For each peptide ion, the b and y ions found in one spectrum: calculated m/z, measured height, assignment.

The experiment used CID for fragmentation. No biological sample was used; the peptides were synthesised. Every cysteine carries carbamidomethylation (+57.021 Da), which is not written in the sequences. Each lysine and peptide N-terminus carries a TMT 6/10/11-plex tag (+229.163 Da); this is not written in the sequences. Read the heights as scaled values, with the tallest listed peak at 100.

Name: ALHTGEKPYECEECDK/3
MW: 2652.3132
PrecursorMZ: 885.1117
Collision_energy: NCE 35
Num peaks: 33
301.207 11 b1
376.276 40 y1
414.291 15 b2
491.303 5 y2
551.350 15 b3
598.364 29 b7^2
599.750 2 y7^2
646.890 4 b8^2
651.333 15 y3
652.398 11 b4
681.281 2 y8^2
709.419 3 b5
728.422 8 b9^2
729.808 5 y9^2
780.376 14 y4
792.943 41 b10^2
838.462 28 b6
872.958 5 b11^2
908.437 38 y10^2
909.419 18 y5
937.480 16 b12^2
972.958 3 y11^2
1001.469 49 y12^2
1051.992 51 y13^2
1069.449 21 y6
1082.016 4 b14^2
1120.522 40 y14^2
1139.530 100 b15^2
1177.064 28 y15^2
1195.720 14 b7
1198.492 9 y7
1361.555 2 y8
1458.608 23 y9

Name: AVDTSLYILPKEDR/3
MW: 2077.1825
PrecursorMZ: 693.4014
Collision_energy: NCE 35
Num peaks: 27
290.146 15 y2
301.207 8 b1
400.276 8 b2
419.188 2 y3
437.253 17 y5^2
493.795 10 y6^2
515.303 49 b3
550.337 8 y7^2
616.350 5 b4
631.869 13 y8^2
703.382 13 b5
731.927 4 y10^2
776.446 2 y4
782.451 74 y11^2
816.466 42 b6
830.508 8 b11^2
839.964 12 y12^2
873.499 60 y5
889.498 13 y13^2
895.029 54 b12^2
952.543 100 b13^2
979.530 34 b7
986.583 22 y6
1092.614 16 b8
1099.667 10 y7
1205.698 10 b9
1262.731 5 y8

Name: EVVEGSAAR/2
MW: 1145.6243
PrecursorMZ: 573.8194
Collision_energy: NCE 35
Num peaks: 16
175.119 15 y1
246.156 3 y2
317.193 3 y3
359.213 51 b1
404.225 2 y4
458.281 38 b2
461.247 100 y5
557.350 51 b3
590.289 16 y6
686.392 84 b4
689.358 39 y7
743.414 15 b5
788.426 54 y8
830.446 24 b6
901.483 36 b7
972.520 39 b8

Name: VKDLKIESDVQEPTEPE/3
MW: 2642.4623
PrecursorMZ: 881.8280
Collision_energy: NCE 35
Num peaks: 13
401.265 2 b3^2
572.256 7 y5
636.436 1 b5^2
692.978 1 b6^2
757.500 10 b7^2
801.016 77 b8^2
858.529 7 b9^2
908.063 6 b10^2
972.093 10 b11^2
1036.614 71 b12^2
1085.140 1 b13^2
1135.664 7 b14^2
1200.185 100 b15^2

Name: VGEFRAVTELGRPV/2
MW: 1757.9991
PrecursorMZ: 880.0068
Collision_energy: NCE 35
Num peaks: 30
329.239 5 b1
371.240 1 y3
386.260 4 b2
428.262 3 y4
471.274 1 y9^2
515.303 23 b3
541.346 36 y5
545.316 3 b8^2
609.838 8 b9^2
622.859 19 y11^2
662.371 4 b4
666.380 11 b10^2
670.388 3 y6
687.380 3 y12^2
694.890 13 b11^2
715.891 8 y13^2
771.436 7 y7
772.941 100 b12^2
818.472 11 b5
821.467 36 b13^2
870.504 21 y8
889.509 1 b6
941.541 15 y9
988.578 5 b7
1089.625 4 b8
1218.668 41 b9
1244.711 13 y11
1331.752 5 b10
1373.754 3 y12
1388.774 7 b11

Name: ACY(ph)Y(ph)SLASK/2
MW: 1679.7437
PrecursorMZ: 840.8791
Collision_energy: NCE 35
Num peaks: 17
301.207 28 b1
376.276 63 y1
461.238 17 b2
463.308 100 y2
534.345 60 y3
647.429 23 y4
690.779 4 y8^2
704.268 12 b3
734.461 24 y5
947.297 17 b4
977.491 14 y6
1034.329 11 b5
1147.413 29 b6
1218.450 90 b7
1220.520 18 y7
1305.483 11 b8
1380.551 13 y8

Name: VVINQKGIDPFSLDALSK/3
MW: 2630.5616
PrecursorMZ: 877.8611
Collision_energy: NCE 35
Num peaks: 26
329.239 2 b1
376.276 1 y1
428.307 2 b2
463.308 3 y2
541.391 2 b3
570.879 3 b6^2
576.392 2 y3
599.390 3 b7^2
647.429 9 y4
655.434 5 b4
713.445 100 b9^2
762.456 3 y5
835.506 2 b11^2
925.045 1 y13^2
935.564 1 b13^2
962.572 2 y7
993.077 11 b14^2
1028.596 3 b15^2
1046.096 2 y15^2
1085.138 3 b16^2
1102.638 3 y16^2
1128.654 1 b17^2
1152.172 5 y17^2
1206.693 35 y9
1321.720 2 y10
1425.883 2 b9

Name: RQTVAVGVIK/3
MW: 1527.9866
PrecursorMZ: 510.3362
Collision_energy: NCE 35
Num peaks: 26
193.639 1 b1^2
245.184 3 y2^2
257.669 1 b2^2
294.718 4 y3^2
308.192 5 b3^2
357.727 8 b4^2
376.276 58 y1
386.271 3 b1
393.245 59 b5^2
442.779 48 b6^2
457.815 4 y7^2
471.290 100 b7^2
489.360 92 y2
520.824 52 b8^2
577.366 31 b9^2
588.428 15 y3
615.378 1 b3
645.450 68 y4
714.446 5 b4
744.518 13 y5
785.483 19 b5
815.555 7 y6
884.552 9 b6
941.573 14 b7
1040.641 7 b8
1153.725 1 b9

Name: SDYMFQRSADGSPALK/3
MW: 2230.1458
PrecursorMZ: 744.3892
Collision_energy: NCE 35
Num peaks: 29
317.202 1 b1
329.228 2 y4^2
376.276 8 y1
432.229 13 b2
489.360 5 y2
560.397 2 y3
579.284 5 b7^2
595.292 2 b3
615.854 2 y10^2
622.800 1 b8^2
657.450 15 y4
658.319 10 b9^2
679.883 2 y11^2
715.832 100 b10^2
726.333 7 b4
753.417 1 y12^2
787.859 6 b12^2
801.503 46 y6
818.938 1 y13^2
836.385 1 b13^2
871.904 4 b14^2
873.401 6 b5
900.469 21 y14^2
916.530 2 y7
928.446 5 b15^2
957.983 1 y15^2
1001.460 8 b6
1074.599 2 y9
1430.657 1 b10

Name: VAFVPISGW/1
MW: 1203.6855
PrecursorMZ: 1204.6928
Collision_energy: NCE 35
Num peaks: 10
400.276 18 b2
547.344 66 b3
559.287 12 y5
646.413 100 b4
658.356 3 y6
743.465 5 b5
856.549 22 b6
876.461 2 y8
943.581 17 b7
1000.603 11 b8

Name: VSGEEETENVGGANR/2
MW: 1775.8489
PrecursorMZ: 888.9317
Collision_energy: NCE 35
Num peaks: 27
329.239 27 b1
360.199 3 y3
416.271 18 b2
417.220 8 y4
473.292 8 b3
474.242 28 y5
573.310 13 y6
602.335 40 b4
681.300 2 y13^2
687.353 57 y7
731.377 40 b5
816.396 14 y8
860.420 57 b6
917.444 54 y9
961.468 18 b7
1046.486 35 y10
1090.510 48 b8
1175.529 39 y11
1204.553 34 b9
1303.621 41 b10
1304.571 24 y12
1360.643 18 b11
1361.593 42 y13
1417.664 6 b12
1448.625 100 y14
1488.702 13 b13
1602.745 25 b14

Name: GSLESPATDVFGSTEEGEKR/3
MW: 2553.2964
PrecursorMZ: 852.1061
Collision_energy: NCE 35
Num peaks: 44
266.692 14 y2^2
287.192 5 b1
331.213 4 y3^2
359.724 21 y4^2
374.224 10 b2
424.245 12 y5^2
487.308 17 b3
488.767 7 y6^2
532.377 13 y2
539.291 8 y7^2
582.807 4 y8^2
611.317 2 y9^2
616.350 56 b4
661.419 5 y3
684.852 12 y10^2
703.382 60 b5
718.441 25 y4
734.386 100 y11^2
791.899 9 y12^2
800.435 18 b6
871.472 18 b7
877.942 4 y14^2
969.984 23 y16^2
972.520 12 b8
976.526 10 y6
1034.505 21 y17^2
1077.574 11 y7
1087.547 75 b9
1091.047 16 y18^2
1134.563 16 y19^2
1164.606 14 y8
1186.615 20 b10
1190.600 40 b19^2
1221.627 25 y9
1333.684 9 b11
1368.696 14 y10
1390.705 4 b12
1467.764 5 y11
1477.737 1 b13
1582.791 2 y12
1683.839 2 y13
1707.828 5 b15
1836.870 5 b16
1851.929 2 y15